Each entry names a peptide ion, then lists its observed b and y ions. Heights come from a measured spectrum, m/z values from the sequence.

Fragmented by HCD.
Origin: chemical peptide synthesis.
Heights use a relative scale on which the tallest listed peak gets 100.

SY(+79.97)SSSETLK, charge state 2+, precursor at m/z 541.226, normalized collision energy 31
147.113 ... 14 y1
260.197 ... 9 y2
331.069 ... 59 b2
361.245 ... 12 y3
418.101 ... 11 b3
490.287 ... 4 y4
505.133 ... 2 b4
577.319 ... 14 y5
664.351 ... 25 y6
721.208 ... 1 b6
751.383 ... 100 y7
822.255 ... 2 b7
994.413 ... 14 y8

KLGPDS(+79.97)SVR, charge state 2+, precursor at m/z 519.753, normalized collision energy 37
175.119 ... 100 y1
242.186 ... 71 b2
274.187 ... 86 y2
299.208 ... 14 b3
370.652 ... 14 y6(2+)
511.287 ... 14 b5
528.218 ... 14 y4
740.297 ... 7 y6
797.319 ... 43 y7
910.403 ... 14 y8

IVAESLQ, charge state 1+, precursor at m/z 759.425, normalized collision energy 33
147.076 ... 100 y1
213.160 ... 84 b2
260.160 ... 48 y2
284.197 ... 55 b3
347.193 ... 14 y3
413.239 ... 16 b4
500.271 ... 35 b5